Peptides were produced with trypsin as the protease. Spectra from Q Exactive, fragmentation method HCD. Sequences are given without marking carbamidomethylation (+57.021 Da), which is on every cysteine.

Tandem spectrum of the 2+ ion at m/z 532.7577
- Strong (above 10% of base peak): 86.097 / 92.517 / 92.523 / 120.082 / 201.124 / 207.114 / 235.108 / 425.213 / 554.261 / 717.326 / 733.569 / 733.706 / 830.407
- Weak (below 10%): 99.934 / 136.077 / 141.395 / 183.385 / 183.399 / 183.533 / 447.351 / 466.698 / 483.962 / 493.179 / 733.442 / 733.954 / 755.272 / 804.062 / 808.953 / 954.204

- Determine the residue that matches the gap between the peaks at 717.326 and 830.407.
  The two peaks differ by 113.081; this matches leucine or isoleucine (L/I), residue mass 113.084.

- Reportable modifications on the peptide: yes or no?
  No, nothing to report.

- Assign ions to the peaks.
  425.213: y3 | 554.261: y4 | 717.326: y5 | 830.407: y6 | 235.108: b2 | 207.114: a2 | 86.097: imm(L/I) | 120.082: imm(F) | 136.077: imm(Y)

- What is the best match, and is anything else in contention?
  SFLYEYSR
Assignment confidence: 99%
Could also be: none

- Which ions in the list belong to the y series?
  y3, y4, y5 and y6.

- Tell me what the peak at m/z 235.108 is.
  The peak at m/z 235.108 belongs to b2, i.e. the first 2 residues (SF), charge 1+.

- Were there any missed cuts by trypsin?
  No site was missed.

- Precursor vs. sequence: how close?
  The deviation from the calculated m/z of 532.7560 is +3.2 ppm.